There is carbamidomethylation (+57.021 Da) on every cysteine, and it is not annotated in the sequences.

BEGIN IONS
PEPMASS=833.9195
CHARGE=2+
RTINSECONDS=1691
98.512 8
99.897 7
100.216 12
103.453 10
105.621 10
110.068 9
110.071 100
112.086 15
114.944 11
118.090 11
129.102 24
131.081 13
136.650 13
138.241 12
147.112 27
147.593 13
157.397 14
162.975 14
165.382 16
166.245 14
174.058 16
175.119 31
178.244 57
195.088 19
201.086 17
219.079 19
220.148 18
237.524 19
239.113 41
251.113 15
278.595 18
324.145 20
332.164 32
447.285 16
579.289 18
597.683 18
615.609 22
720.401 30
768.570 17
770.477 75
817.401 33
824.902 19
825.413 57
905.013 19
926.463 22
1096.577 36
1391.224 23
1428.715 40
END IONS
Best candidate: HTFNAGIEGVHESLR
Match confidence: highly likely
PTMs: none
Formula: C72H111N23O23
Theoretical neutral mass: 1665.8223 Da
Error: +1.3 ppm
Observed mass: 1665.824 Da
Peaks accounted for: 110.071: H immonium, 825.413: prec-NH3^2+, 239.113: b2, 1428.715: y13, 1096.577: y10, 175.119: y1, 926.463: y8, 824.902: prec-H2O^2+, 112.086: R-NH3 immonium

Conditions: Organism: Prevotella intermedia ATCC 25611 = DSM 20706. The study characterises C-terminal glycosylation and signal cleavage of type IX secretion system cargo proteins in Prevotella intermedia, which carry short or long C-terminal signal domains. Membrane and outer membrane vesicle fractions were partially deglycosylated, separated by SDS-PAGE into gel segments and analysed by LC-MS/MS; culture fluid proteins below 10 kDa were analysed to locate cleavage sites. Experimental condition: strain: ATCC 25611; medium: brain-heart infusion and tryptic soy broth with hemin, vitamin K and cysteine; time: 24 h growth. Digestion protease: trypsin. Note that the instrument was Orbitrap Fusion Lumos.